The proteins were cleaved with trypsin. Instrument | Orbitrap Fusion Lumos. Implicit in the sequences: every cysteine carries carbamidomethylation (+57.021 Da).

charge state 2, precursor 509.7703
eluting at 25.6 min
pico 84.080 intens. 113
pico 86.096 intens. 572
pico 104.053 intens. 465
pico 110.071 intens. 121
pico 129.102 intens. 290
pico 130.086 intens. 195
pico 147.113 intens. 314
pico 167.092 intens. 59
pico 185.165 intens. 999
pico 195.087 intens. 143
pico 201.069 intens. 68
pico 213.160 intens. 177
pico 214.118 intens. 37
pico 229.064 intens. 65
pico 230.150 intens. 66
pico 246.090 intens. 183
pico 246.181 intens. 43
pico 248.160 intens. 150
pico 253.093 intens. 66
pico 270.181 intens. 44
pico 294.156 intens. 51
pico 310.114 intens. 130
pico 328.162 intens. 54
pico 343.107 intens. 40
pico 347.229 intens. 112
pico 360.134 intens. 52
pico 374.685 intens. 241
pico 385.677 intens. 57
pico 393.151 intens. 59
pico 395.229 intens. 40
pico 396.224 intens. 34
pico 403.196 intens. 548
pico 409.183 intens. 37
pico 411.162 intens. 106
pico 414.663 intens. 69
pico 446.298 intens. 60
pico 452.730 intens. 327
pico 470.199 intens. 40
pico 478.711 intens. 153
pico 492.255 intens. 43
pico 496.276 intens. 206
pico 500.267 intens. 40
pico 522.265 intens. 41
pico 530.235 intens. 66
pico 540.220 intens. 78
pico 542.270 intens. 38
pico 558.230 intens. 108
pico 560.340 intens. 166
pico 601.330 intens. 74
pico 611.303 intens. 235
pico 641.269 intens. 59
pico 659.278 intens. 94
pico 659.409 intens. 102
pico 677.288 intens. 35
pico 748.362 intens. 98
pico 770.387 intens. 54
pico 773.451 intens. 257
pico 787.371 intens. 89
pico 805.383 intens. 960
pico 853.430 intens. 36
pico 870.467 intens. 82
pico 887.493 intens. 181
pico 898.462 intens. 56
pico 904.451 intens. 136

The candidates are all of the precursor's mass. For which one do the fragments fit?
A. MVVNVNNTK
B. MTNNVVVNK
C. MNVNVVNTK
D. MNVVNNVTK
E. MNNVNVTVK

E, that is, MNNVNVTVK. b and y ions that find a matching peak: 3 for A, 3 for B, 6 for C, 6 for D and 10 for E.

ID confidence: 99%
Peaks accounted for: 147.113 [y1+] | 246.181 [y2+] | 347.229 [y3+] | 446.298 [y4+] | 560.340 [y5+] | 659.409 [y6+] | 773.451 [y7+] | 887.493 [y8+] | 246.090 [b2+] | 360.134 [b3+] | 129.102 [y1-H2O+] | 130.086 [y1-NH3+] | 870.467 [y8-NH3+] | 229.064 [b2-NH3+] | 343.107 [b3-NH3+] | 328.162 [internal NNV] | 84.080 [imm K-NH3] | 104.053 [imm M]